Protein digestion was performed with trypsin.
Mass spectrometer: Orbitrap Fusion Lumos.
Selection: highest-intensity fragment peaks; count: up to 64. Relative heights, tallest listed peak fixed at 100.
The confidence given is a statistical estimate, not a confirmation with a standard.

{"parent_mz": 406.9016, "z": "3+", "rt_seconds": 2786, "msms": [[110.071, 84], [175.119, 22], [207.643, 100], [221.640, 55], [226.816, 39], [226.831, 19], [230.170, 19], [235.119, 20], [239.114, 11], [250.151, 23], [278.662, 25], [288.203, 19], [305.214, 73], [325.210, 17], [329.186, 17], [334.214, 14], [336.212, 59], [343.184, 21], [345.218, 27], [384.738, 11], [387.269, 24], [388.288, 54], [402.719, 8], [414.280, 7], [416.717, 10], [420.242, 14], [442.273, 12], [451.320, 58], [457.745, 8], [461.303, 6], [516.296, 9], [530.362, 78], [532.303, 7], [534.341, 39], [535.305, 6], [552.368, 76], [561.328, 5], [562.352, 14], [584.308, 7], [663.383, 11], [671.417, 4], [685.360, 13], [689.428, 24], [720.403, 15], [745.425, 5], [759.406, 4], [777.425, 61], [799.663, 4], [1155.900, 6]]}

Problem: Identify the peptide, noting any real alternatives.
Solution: [+304.2071]-HGGEFVLR
Probability correct: 0.99
Other candidates: nothing close

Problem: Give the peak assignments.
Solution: 110.071 is immonium H; 305.214 is cleaved tag; 777.425 is y7; 221.640 is b1²⁺; 534.341 is y4; 278.662 is b3²⁺; 387.269 is y3; 250.151 is b2²⁺; 175.119 is y1; 343.184 is b4²⁺; 288.203 is y2; 720.403 is y6; 685.360 is b4; 442.273 is b1; 663.383 is y5; 416.717 is b5²⁺; 414.280 is a1